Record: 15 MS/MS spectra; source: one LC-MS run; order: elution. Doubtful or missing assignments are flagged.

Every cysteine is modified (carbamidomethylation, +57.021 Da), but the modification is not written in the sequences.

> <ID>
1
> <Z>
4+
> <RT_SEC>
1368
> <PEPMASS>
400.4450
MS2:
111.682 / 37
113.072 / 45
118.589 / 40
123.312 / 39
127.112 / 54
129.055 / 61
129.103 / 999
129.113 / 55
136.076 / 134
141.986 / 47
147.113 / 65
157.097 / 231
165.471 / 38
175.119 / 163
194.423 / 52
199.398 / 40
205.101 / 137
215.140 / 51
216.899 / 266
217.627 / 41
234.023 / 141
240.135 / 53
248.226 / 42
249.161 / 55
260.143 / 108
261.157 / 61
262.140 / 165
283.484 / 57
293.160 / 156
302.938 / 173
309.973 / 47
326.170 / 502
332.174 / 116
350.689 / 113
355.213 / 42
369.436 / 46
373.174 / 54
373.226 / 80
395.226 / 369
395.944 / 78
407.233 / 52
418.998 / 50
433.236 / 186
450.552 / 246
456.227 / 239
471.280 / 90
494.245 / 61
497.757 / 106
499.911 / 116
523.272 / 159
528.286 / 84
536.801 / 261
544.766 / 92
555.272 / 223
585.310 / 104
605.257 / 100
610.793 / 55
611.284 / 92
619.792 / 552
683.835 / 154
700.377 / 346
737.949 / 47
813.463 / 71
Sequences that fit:
1. TMKEDEKRYNER 0.99
Modified residues: none
Explained peaks:
129.113	R immonium
136.076	Y immonium
175.119	y(1)
205.101	a(2)
332.174	y(7)^3+
373.174	internal KED
395.944	p-H2O^4+
433.236	y(6)^2+
456.227	y(10)^3+
497.757	y(7)^2+
499.911	y(11)^3+
555.272	y(8)^2+
605.257	b(5)
610.793	y(9)-H2O^2+
611.284	y(9)-NH3^2+
619.792	y(9)^2+
683.835	y(10)^2+

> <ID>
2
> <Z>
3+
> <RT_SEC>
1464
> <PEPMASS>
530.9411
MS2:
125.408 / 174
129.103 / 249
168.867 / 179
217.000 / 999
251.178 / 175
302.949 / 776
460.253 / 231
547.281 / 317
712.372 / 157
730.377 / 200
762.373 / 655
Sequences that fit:
1. SSTKQPTVGGTSSTPR 0.90
Modified residues: none
Explained peaks:
460.253	y(4)
547.281	y(5)
712.372	b(7)-H2O
730.377	b(7)
762.373	y(8)

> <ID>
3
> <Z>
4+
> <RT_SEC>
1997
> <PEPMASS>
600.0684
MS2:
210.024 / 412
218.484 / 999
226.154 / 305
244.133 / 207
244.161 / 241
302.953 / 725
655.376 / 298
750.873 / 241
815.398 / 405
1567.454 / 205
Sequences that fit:
1. TKKVTKNEEPSEEEIDAPKPK 0.60
2. none of these 0.40
Explained peaks:
226.154	y(2)-H2O
244.161	y(2)
655.376	y(6)
750.873	b(13)^2+
815.398	b(14)^2+

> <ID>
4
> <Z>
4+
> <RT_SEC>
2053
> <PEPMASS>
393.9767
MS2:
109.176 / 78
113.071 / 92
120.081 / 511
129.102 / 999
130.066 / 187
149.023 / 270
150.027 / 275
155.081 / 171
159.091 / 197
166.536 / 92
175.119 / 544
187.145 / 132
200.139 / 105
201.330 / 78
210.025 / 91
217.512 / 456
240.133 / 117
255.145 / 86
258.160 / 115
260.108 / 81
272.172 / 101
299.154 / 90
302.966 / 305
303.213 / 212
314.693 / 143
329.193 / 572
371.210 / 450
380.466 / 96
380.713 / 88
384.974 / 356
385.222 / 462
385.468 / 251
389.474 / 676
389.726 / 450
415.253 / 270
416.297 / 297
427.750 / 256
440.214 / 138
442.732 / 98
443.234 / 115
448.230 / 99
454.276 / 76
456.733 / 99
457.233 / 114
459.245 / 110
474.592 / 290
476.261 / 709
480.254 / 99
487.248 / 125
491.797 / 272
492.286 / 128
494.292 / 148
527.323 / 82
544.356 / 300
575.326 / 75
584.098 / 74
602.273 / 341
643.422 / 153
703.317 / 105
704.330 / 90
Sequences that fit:
1. EAKEKGTWVQLKR 0.99
Modified residues: none
Explained peaks:
159.091	W immonium
175.119	y(1)
200.139	y(3)-NH3^2+
303.213	y(2)
389.474	p-H2O^4+
389.726	p-NH3^4+
415.253	y(6)^2+
416.297	y(3)
440.214	b(4)-H2O
456.733	b(8)-H2O^2+
457.233	b(8)-H2O^2+ isotope
494.292	y(8)^2+
527.323	y(4)-NH3
544.356	y(4)
643.422	y(5)

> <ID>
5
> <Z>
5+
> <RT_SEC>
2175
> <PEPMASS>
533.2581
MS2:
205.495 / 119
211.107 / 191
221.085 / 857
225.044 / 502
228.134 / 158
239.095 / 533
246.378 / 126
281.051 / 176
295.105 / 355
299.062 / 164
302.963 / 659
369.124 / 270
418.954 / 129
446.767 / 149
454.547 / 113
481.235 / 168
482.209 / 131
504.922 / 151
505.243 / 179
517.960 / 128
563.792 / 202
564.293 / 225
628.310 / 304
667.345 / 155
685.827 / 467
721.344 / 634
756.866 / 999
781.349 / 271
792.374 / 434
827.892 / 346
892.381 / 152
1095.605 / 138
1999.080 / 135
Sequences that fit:
1. VQADIHDTQAAAADEHRTGSTQSPR 0.90
Modified residues: none
Explained peaks:
211.107	b(2)-NH3
228.134	b(2)
481.235	y(13)^3+
563.792	y(10)^2+
564.293	y(10)^2+ isotope
628.310	y(11)^2+
685.827	y(12)^2+
721.344	y(13)^2+
756.866	y(14)^2+
792.374	y(15)^2+
827.892	y(16)^2+

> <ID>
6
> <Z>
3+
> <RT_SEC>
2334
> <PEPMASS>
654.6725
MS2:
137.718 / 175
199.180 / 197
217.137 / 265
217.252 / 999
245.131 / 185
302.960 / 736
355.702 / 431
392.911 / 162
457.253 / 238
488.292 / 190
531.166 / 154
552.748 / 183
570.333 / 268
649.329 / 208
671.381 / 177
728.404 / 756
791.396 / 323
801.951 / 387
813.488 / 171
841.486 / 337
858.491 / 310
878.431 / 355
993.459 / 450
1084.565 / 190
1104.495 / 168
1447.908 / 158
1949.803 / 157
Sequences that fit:
1. RSNVLTGLQDSSTDNRAK 0.99
Modified residues: none
Explained peaks:
355.702	b(7)-H2O^2+
457.253	b(4)
488.292	y(4)
552.748	y(10)-NH3^2+
570.333	b(5)
671.381	b(6)
728.404	b(7)
791.396	y(7)
813.488	a(8)
841.486	b(8)
878.431	y(8)
993.459	y(9)
1084.565	b(10)
1104.495	y(10)-NH3

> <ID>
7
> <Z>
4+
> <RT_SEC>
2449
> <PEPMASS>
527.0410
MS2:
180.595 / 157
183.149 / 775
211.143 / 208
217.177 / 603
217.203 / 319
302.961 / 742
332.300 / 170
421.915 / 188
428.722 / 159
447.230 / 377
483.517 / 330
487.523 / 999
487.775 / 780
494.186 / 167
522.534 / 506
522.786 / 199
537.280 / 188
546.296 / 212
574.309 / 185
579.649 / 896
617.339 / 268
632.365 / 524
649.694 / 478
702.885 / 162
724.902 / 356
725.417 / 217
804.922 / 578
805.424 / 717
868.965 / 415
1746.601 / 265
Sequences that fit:
1. GTPIKCGQPIRLTHVNTGR 0.90
Modified residues: only the fixed ones
Explained peaks:
183.149	internal PI-CO
211.143	internal PI
421.915	y(11)^3+
447.230	y(4)
487.523	y(17)^4+
487.775	y(17)^4+ isotope
522.534	p-H2O^4+
522.786	p-NH3^4+
546.296	y(5)
579.649	y(15)^3+
617.339	y(16)^3+
632.365	y(11)^2+
649.694	y(17)^3+
702.885	b(13)-H2O^2+
724.902	y(13)^2+
804.922	y(14)^2+
805.424	y(14)^2+ isotope
868.965	y(15)^2+

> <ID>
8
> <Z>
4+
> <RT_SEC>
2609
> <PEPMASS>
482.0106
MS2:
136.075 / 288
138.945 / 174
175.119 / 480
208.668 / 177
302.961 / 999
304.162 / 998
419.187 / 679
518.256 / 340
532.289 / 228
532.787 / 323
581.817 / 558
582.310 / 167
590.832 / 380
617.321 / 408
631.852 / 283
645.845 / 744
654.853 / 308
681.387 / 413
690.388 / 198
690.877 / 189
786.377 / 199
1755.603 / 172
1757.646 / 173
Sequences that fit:
1. ELDSQRRPVVQVVDER 0.90
Modified residues: none
Explained peaks:
175.119	y(1)
304.162	y(2)
419.187	y(3)
518.256	y(4)
532.289	b(9)-H2O^2+
581.817	b(10)-H2O^2+
582.310	b(10)-NH3^2+
590.832	b(10)^2+
617.321	y(5)
645.845	b(11)-H2O^2+
654.853	b(11)^2+

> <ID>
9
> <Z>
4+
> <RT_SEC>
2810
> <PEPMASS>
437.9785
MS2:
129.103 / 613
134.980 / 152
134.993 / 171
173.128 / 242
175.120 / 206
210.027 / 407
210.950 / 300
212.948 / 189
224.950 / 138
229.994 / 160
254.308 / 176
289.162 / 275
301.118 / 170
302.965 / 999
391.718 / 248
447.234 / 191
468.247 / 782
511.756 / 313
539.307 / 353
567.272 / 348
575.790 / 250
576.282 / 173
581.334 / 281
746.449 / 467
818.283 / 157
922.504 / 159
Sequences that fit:
1. (pyro)-QIKDLEQEKDHLNR 0.90
Modified residues: cyclisation to pyroglutamate on the N-terminus
Explained peaks:
175.120	y(1)
289.162	y(2)
391.718	y(6)^2+
447.234	y(7)-H2O^2+
468.247	b(4)
511.756	y(8)-NH3^2+
539.307	y(4)
575.790	y(9)-H2O^2+
576.282	y(9)-NH3^2+
581.334	b(5)

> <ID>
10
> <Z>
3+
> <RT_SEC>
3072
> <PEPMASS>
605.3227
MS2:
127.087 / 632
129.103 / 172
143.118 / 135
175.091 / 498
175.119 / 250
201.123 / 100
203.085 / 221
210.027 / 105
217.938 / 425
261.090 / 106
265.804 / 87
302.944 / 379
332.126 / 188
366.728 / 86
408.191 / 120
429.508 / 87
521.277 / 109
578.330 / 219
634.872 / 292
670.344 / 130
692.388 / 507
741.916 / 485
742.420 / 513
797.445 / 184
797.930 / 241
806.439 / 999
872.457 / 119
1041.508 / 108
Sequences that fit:
1. AMEVDIEERPKELVR 0.90
Modified residues: none
Explained peaks:
175.091	a(2)
175.119	y(1)
203.085	b(2)
261.090	internal ME
332.126	b(3)
578.330	y(9)^2+
634.872	y(10)^2+
692.388	y(11)^2+
741.916	y(12)^2+
742.420	y(12)^2+ isotope
797.445	y(13)-H2O^2+
797.930	y(13)-NH3^2+
806.439	y(13)^2+

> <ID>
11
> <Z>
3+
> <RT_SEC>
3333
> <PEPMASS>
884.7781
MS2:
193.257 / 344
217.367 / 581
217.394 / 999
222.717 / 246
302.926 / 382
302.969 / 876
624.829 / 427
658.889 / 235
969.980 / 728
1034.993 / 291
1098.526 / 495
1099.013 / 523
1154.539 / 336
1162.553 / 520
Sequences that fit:
1. ISKQQEGSSASSVDLGQMFINNRR 0.60
2. none of these 0.40
Explained peaks:
624.829	y(10)^2+
969.980	y(18)^2+
1098.526	y(20)^2+
1162.553	y(21)^2+

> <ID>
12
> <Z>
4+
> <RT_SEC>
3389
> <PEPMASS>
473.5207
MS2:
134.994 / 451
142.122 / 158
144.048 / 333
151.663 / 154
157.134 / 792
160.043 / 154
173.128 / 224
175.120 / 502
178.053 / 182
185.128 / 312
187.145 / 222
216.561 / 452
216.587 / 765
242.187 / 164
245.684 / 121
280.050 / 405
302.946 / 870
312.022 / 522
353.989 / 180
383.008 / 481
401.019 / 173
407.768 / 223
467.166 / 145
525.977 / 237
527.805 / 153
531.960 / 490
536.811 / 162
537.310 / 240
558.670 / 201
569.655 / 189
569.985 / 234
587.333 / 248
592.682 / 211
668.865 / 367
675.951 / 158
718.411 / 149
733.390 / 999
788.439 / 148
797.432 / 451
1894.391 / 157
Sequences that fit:
1. ALIKEYTEEIERLKR 0.99
Modified residues: none
Explained peaks:
157.134	a(2)
175.120	y(1)
185.128	b(2)
242.187	internal IK
407.768	y(6)^2+
527.805	y(8)-H2O^2+
531.960	y(12)^3+
536.811	y(8)^2+
569.655	y(13)^3+
569.985	y(13)^3+ isotope
587.333	y(9)^2+
668.865	y(10)^2+
718.411	b(6)
733.390	y(11)^2+
788.439	y(12)-H2O^2+
797.432	y(12)^2+

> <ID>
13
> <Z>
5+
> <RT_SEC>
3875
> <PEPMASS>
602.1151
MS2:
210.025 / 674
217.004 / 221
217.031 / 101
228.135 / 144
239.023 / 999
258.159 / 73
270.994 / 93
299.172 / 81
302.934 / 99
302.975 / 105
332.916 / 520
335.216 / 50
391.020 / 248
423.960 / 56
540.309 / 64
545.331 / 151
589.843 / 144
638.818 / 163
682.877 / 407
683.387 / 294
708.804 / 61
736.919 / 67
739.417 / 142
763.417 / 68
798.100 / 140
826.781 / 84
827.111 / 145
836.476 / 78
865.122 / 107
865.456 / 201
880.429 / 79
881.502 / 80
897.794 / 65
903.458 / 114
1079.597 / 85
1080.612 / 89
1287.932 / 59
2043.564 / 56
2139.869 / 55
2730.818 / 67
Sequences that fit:
1. NLADDSSENKVENLLWVDKYKPTSLK 0.90
Modified residues: none
Explained peaks:
228.135	b(2)
299.172	b(3)
540.309	y(9)^2+
545.331	y(5)
589.843	y(10)^2+
682.877	y(11)^2+
739.417	y(12)^2+
826.781	y(21)^3+
827.111	y(21)^3+ isotope
865.122	y(22)^3+
865.456	y(22)^3+ isotope
903.458	y(23)^3+
1079.597	y(9)

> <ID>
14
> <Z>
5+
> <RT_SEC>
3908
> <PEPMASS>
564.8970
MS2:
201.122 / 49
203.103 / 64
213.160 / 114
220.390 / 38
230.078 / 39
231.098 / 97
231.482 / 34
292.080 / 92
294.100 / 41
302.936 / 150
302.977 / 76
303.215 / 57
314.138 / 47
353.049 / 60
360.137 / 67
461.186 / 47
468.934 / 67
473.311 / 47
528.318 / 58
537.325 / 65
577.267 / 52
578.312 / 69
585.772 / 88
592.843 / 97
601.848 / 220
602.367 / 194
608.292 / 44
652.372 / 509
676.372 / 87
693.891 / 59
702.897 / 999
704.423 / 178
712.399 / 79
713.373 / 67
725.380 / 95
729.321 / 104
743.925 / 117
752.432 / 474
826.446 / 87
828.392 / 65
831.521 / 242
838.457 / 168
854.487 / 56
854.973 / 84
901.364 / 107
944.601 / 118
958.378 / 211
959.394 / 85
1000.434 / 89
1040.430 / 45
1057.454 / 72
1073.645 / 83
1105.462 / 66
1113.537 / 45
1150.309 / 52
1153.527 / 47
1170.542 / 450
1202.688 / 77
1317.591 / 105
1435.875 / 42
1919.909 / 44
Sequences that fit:
1. IVDRIDNDGDGFVTTEELKTWIKR 0.99
Modified residues: none
Explained peaks:
201.122	internal VT
203.103	internal TT
213.160	b(2)
230.078	internal DN
231.098	internal TE
303.215	y(2)
360.137	internal TEE
461.186	internal TTEE
468.934	y(11)^3+
528.318	y(8)-H2O^2+
537.325	y(8)^2+
577.267	b(11)-NH3^2+
585.772	b(11)^2+
592.843	y(9)-H2O^2+
601.848	y(9)^2+
652.372	y(10)^2+
693.891	y(11)-H2O^2+
702.897	y(11)^2+
712.399	b(6)
743.925	y(12)-NH3^2+
752.432	y(12)^2+
826.446	b(7)
831.521	y(6)
944.601	y(7)
1073.645	y(8)
1170.542	b(11)
1202.688	y(9)

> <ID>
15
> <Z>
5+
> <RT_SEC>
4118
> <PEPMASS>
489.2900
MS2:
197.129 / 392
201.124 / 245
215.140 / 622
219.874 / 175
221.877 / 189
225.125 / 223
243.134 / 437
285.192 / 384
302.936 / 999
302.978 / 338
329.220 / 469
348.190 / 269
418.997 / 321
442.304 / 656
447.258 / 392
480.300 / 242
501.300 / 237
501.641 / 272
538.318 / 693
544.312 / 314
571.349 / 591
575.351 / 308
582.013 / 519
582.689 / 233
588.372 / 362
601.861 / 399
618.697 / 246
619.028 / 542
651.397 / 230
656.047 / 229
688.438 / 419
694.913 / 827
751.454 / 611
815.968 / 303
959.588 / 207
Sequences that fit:
1. KTVLEQLELSVKDGTILKVSNK 0.99
Modified residues: none
Explained peaks:
197.129	internal TI-H2O
201.124	internal TV
215.140	internal TI
225.125	internal LE-H2O
243.134	internal LE
329.220	b(3)
348.190	y(3)
442.304	b(4)
447.258	y(4)
480.300	y(9)^2+
501.300	y(14)^3+
544.312	y(15)^3+
571.349	b(5)
575.351	y(5)
582.013	y(16)^3+
601.861	y(11)^2+
651.397	y(12)^2+
688.438	y(6)
694.913	y(13)^2+
751.454	y(14)^2+
815.968	y(15)^2+
959.588	y(9)

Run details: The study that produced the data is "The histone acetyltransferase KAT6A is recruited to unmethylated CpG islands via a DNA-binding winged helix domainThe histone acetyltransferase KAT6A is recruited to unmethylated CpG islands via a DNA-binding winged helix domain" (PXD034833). Sample: Homo sapiens. Affinity purification–mass spectrometry to identify interaction partners of the histone acetyltransferase KAT6A. FLAG-HA-tagged wild-type KAT6A, a winged helix WH1 KQ-AA DNA-binding mutant and a FLAG-HA-GFP control were stably expressed in HEK293 cells and immunoprecipitated, in biological triplicates. Conditions of this sample: strain: HEK293; material: cells; extract: FLAG immunoprecipitation. Digestion protease: trypsin. How were the spectra acquired? On Q Exactive HF, using HCD.